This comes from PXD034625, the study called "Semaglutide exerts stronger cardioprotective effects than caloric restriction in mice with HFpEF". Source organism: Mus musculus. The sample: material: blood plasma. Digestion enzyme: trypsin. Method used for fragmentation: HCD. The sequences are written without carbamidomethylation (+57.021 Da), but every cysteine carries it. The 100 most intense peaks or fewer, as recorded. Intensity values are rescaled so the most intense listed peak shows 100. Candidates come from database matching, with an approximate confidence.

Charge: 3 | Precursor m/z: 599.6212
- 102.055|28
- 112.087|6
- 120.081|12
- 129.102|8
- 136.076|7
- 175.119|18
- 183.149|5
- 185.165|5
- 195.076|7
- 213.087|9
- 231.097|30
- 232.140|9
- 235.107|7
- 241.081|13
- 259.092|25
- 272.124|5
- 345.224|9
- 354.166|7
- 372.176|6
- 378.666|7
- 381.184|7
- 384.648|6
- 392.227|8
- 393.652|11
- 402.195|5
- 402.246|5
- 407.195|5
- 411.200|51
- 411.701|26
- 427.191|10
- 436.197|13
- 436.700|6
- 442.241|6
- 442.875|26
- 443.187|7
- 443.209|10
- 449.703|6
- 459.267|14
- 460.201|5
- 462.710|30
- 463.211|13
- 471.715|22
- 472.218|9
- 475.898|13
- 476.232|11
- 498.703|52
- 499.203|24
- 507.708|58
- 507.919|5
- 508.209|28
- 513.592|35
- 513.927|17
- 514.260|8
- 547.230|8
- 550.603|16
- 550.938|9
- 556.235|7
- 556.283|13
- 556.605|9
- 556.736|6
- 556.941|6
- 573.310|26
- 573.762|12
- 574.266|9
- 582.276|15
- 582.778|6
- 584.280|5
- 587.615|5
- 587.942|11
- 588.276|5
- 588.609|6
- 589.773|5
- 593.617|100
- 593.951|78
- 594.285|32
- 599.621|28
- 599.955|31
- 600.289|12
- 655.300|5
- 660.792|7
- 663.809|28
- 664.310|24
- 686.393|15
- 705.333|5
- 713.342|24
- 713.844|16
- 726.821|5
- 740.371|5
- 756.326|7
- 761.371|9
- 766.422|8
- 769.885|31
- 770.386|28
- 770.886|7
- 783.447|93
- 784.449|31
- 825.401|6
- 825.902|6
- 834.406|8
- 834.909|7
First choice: EELVYNLDPLNNLGR with a calcium ion in place of two protons (+37.947 Da) (unlocalised) [0.90]
Species: Mus musculus
Neutral mass: 1795.842 Da
Peak labels: 102.055 (a1), 112.087 (Imm-R-NH3), 136.076 (Imm-Y), 175.119 (y1), 231.097 (a2), 232.140 (y2), 241.081 (b2-H2O), 259.092 (b2), 345.224 (y3), 354.166 (b3-H2O), 372.176 (b3), 392.227 (y7++), 442.241 (y4-NH3), 459.267 (y4), 460.201 (y8-NH3++), 475.898 (y12+++), 476.232 (y12+++ isotope), 513.592 (y13+++), 513.927 (y13+++ isotope), 514.260 (y13+++ 2nd isotope), 556.283 (y5-NH3), 556.605 (y14+++), 556.941 (y14+++ isotope), 573.310 (y5), 573.762 (y10-NH3++), 574.266 (y10-NH3++ isotope), 582.276 (y10++), 582.778 (y10++ isotope), 593.617 (precursor-H2O+++), 593.951 (precursor-H2O+++ isotope), 594.285 (precursor-H2O+++ 2nd isotope), 599.621 (precursor+++), 599.955 (precursor+++ isotope), 600.289 (precursor+++ 2nd isotope), 655.300 (y11-NH3++), 663.809 (y11++), 664.310 (y11++ isotope), 686.393 (y6), 713.342 (y12++), 713.844 (y12++ isotope), 761.371 (y13-NH3++), 766.422 (y7-NH3), 769.885 (y13++), 770.386 (y13++ isotope), 770.886 (y13++ 2nd isotope), 783.447 (y7), 784.449 (y7 isotope), 825.401 (y14-H2O++), 825.902 (y14-H2O++ isotope), 834.406 (y14++), 834.909 (y14++ isotope)